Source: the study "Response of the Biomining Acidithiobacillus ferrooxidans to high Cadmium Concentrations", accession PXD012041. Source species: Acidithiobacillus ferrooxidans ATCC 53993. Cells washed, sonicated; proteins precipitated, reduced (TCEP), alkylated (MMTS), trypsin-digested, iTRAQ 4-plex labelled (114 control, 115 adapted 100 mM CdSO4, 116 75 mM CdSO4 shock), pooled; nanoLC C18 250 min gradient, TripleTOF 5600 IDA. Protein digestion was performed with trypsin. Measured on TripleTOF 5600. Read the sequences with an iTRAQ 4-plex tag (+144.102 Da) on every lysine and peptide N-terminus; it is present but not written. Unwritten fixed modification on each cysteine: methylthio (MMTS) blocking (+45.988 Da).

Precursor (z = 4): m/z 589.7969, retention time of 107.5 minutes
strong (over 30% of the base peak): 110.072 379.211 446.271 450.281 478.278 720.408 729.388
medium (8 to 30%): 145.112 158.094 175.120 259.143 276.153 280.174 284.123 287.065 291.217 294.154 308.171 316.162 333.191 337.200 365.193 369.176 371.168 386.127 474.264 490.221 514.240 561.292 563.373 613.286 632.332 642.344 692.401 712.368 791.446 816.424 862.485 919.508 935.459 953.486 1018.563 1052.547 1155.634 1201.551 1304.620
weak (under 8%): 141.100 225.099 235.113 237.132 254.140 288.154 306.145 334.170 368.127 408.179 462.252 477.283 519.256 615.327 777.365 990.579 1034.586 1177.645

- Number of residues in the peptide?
  21 residues.

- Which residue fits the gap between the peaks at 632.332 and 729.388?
  Here the gap is 97.056, a match for proline (P) with its residue mass of 97.053.

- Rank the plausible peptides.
  - YAVLEAAGVHCVHSPADLGTR | 0.99

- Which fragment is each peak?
    175.120 y1
  333.191 y3
  446.271 y4
  561.292 y5
  632.332 y6
  729.388 y7
  365.193 y7^2
  816.424 y8
  953.486 y9
  1052.547 y10
  1201.551 y11
  308.171 b1
  379.211 b2
  478.278 b3
  720.408 b5
  791.446 b6
  862.485 b7
  919.508 b8
  1018.563 b9
  1155.634 b10
  1304.620 b11
  158.094 y1-17
  259.143 y2-17
  316.162 y3-17
  712.368 y7-17
  935.459 y9-18
  280.174 a1
  450.281 a3
  990.579 a9
  225.099 int. HS
  284.123 int. PAD
  287.065 int. HC
  110.072 immonium H

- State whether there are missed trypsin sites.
  Zero.

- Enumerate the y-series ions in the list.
  y1, y3, y4, y5, y6, y7, y8, y9, y10 and y11.